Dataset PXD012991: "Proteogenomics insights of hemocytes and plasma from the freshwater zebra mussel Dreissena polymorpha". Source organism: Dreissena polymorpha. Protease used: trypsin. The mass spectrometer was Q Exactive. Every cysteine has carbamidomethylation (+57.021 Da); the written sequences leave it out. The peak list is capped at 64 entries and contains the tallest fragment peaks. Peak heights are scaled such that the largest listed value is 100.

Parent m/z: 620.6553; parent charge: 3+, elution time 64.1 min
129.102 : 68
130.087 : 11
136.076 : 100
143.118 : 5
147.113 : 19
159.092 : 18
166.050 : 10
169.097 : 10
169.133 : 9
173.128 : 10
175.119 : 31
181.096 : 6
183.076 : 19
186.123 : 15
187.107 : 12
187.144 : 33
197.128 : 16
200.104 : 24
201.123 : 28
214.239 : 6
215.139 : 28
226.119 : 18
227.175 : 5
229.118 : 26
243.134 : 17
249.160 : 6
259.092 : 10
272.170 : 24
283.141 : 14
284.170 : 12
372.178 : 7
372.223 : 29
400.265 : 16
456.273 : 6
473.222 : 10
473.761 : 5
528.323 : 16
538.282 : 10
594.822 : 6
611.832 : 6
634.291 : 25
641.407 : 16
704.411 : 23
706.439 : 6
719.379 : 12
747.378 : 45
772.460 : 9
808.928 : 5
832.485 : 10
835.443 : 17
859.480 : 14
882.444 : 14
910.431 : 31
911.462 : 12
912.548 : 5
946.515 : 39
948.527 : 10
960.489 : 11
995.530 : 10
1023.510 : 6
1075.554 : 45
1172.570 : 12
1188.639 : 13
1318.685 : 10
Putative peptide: AQTLEEIESSMLQKPR - confident, 99%
Modified residues: none | Elemental formula: C78H134N22O28S | Error: -1.0 ppm | Matched intensity: 28% | Protein: Uncharacterized protein (DPMN_055453, A0A9D4CRF1) | Residues: 123-138 | Order not fixed by the main ion series: A1-Q2, T3-E6, S10-M11
Identified fragments: 175.119 y1+, 183.076 b2-NH3+, 200.104 b2+, 272.170 y2+, 283.141 b3-H2O+, 372.178 internal LEE, 400.265 y3+, 473.222 internal TLEE, 473.761 y8++, 528.323 y4+, 538.282 y9++, 594.822 y10++, 641.407 y5+, 859.480 y7+, 946.515 y8+, 1075.554 y9+, 1188.639 y10+